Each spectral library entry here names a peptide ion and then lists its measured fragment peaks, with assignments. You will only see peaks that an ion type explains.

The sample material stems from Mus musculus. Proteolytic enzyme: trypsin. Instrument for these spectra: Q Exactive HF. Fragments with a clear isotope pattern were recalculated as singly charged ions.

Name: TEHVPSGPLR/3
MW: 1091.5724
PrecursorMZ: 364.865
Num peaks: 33
155.082 5 internal GP
157.097 5 internal PS-CO
158.093 3 y1-NH3
167.082 2 internal PS-H2O
175.119 29 y1
183.149 6 internal PL-CO
185.092 4 internal PS
193.132 34 y3^2
203.103 7 a2
209.140 13 internal HV-CO
211.144 4 internal PL
221.642 6 y4^2
237.135 16 internal HV
242.114 2 internal PSG
249.098 16 internal EH-H2O
267.109 20 internal EH
270.192 4 y2-H2O
271.177 5 y2-NH3
288.203 36 y2
350.146 21 b3-H2O
368.156 100 b3
368.230 5 y3-NH3
385.256 56 y3
425.252 8 y4-NH3
439.230 10 a4
442.277 82 y4
449.215 11 b4-H2O
467.225 43 b4
511.299 13 y5-H2O
529.310 67 y5
608.350 19 y6-H2O
626.362 57 y6
725.433 3 y7
Estimated probability: 99%

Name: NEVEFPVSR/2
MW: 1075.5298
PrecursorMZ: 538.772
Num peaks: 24
169.134 4 internal PV-CO
175.119 8 y1
197.129 3 internal PV
201.123 7 internal EV-CO
211.108 1 internal EV-H2O
216.098 38 a2
226.082 17 b2-H2O
227.067 1 b2-NH3
229.118 6 internal EV
229.640 1 y4^2
244.093 65 b2
245.124 1 y2-NH3
262.151 4 y2
326.135 7 b3-NH3
343.162 24 b3
361.220 1 y3
441.246 9 y4-NH3
455.177 1 b4-NH3
458.272 54 y4
472.204 3 b4
605.341 61 y5
716.374 14 y6-H2O
734.384 97 y6
833.452 100 y7
Estimated probability: 99%

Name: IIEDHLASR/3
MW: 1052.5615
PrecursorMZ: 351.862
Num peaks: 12
159.077 25 internal AS
175.119 54 y1
199.181 49 a2
292.170 50 y5^2
333.189 100 y3
349.683 34 y6^2
446.273 96 y4
470.747 26 y8^2
471.249 73 b4
698.359 20 y6
809.393 86 y7-H2O
827.402 42 y7
Estimated probability: 99%

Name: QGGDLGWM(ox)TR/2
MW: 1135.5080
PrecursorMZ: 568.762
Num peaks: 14
168.077 5 b2-H2O
169.061 11 b2-NH3
175.119 47 y1
186.088 9 b2
276.167 8 y2
340.126 17 b4-H2O
341.109 71 b4-NH3
423.202 12 y3
511.216 8 b6-NH3
602.306 60 y5-CH4SO
609.281 10 y4
666.302 100 y5
715.389 13 y6-CH4SO
779.389 8 y6
Estimated probability: 99%

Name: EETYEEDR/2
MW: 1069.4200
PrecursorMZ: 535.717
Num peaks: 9
175.120 13 y1
231.098 24 a2
241.082 18 b2-H2O
290.146 27 y2
419.190 34 y3
530.223 25 y4-H2O
548.233 100 y4
711.295 61 y5
812.342 95 y6
Estimated probability: 99%

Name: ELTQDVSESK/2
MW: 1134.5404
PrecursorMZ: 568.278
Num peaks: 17
147.113 8 y1
215.139 100 a2
216.134 5 y2-H2O
225.123 8 b2-H2O
230.114 16 internal TQ
234.145 47 y2
243.134 10 b2
326.172 12 b3-H2O
345.142 6 internal TQD
345.178 6 y3-H2O
387.684 6 y7-H2O^2
450.219 37 y4
549.289 31 y5
664.314 79 y6
775.344 23 y7-NH3
792.375 15 y7
893.424 63 y8
Estimated probability: 99%